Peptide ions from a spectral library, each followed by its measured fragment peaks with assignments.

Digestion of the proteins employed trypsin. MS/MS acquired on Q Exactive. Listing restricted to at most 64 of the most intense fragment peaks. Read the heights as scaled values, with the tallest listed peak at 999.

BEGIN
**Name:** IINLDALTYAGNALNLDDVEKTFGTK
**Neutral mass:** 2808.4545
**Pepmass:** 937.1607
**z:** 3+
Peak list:
(120.081, 68)(immonium F)  (129.102, 205)(y1-H2O)  (130.086, 46)(y1-NH3)  (136.076, 316)(immonium Y)  (146.487, 50)  (147.113, 189)(y1)  (157.133, 48)(internal AL-CO)  (183.113, 182)
(185.128, 63)(internal AL)  (187.071, 60)(internal DA)  (187.109, 46)  (199.180, 999)(a2)  (200.140, 404)(internal IN-CO)  (211.107, 105)  (226.154, 44)  (227.176, 609)(b2)
(228.135, 861)(internal IN)  (229.117, 84)(internal LD)  (235.108, 81)(internal YA)  (237.123, 168)(internal TY-CO)  (243.108, 253)(internal AGN)  (254.148, 41)  (265.117, 58)(internal TY)  (268.165, 73)(internal ALT-H2O)
(274.085, 171)  (286.178, 79)(internal ALT)  (300.155, 234)(internal LDA)  (305.180, 150)(y3)  (314.144, 67)(internal AGNA)  (341.219, 570)(b3)  (343.161, 233)(internal NLD)  (359.172, 79)
(382.207, 51)  (383.192, 115)  (387.172, 96)  (397.174, 49)  (401.204, 49)(internal DALT)  (414.197, 223)(internal NLDA)  (444.064, 94)  (452.189, 68)
(452.252, 65)(y4)  (470.209, 338)  (488.215, 75)  (527.280, 80)  (538.252, 47)  (546.260, 71)  (553.294, 293)(y5)  (578.249, 52)
(601.243, 51)  (681.392, 169)(y6)  (810.436, 173)(y7)  (861.430, 68)(y16 2+)  (909.502, 88)(y8)  (1000.453, 87)  (1024.530, 132)(y9)  (1139.558, 190)(y10)
(1252.635, 87)(y11)  (1366.681, 505)(y12)  (1473.790, 80)  (1480.770, 76)  (1618.925, 86)  (1721.841, 81)(y16)  (1722.877, 70)  (1723.839, 80)
END
Estimated confidence: 0.99

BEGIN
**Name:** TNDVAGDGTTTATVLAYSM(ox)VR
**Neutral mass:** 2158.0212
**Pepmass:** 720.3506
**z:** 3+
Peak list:
(129.067, 98)(internal AG)  (129.103, 42)  (136.076, 225)(immonium Y)  (145.097, 53)(internal TA-CO)  (157.134, 54)(internal LA-CO)  (167.082, 55)  (169.134, 44)  (171.077, 57)
(173.093, 63)(internal TA)  (173.129, 105)(internal TV-CO)  (175.120, 209)(y1)  (183.113, 43)(internal TV-H2O)  (185.092, 92)  (185.129, 66)(internal LA)  (185.165, 45)  (187.108, 62)(internal DV-CO)
(198.088, 57)(b2-H2O)  (199.072, 64)(b2-NH3)  (201.124, 66)(internal TV)  (215.103, 58)(internal DV)  (216.099, 397)(b2)  (230.077, 107)(internal ND)  (239.155, 51)  (256.130, 153)
(257.161, 65)(y2-NH3)  (274.188, 115)(y2)  (313.115, 104)(b3-H2O)  (314.097, 117)(b3-NH3)  (329.145, 56)(internal NDV)  (331.126, 937)(b3)  (357.225, 49)(y3-CH4SO)  (384.151, 76)
(385.172, 192)  (402.205, 101)  (413.169, 57)(b4-NH3)  (421.225, 47)(y3)  (430.194, 187)(b4)  (444.258, 234)(y4-CH4SO)  (448.690, 52)  (456.207, 49)
(467.188, 48)  (483.220, 51)(b5-H2O)  (485.198, 70)  (501.232, 111)(b5)  (508.258, 234)(y4)  (568.237, 70)  (586.248, 53)  (607.321, 727)(y5-CH4SO)
(671.319, 489)(y5)  (673.287, 56)(b7)  (678.358, 971)(y6-CH4SO)  (742.359, 614)(y6)  (744.354, 57)  (758.330, 89)  (791.445, 999)(y7-CH4SO)  (813.342, 65)(b9-H2O)
(855.441, 545)(y7)  (857.425, 49)  (890.507, 268)(y8-CH4SO)  (914.385, 79)(b10-H2O)  (954.502, 87)  (991.557, 215)(y9-CH4SO)  (997.422, 113)  (1062.588, 57)
END
Estimated confidence: 0.99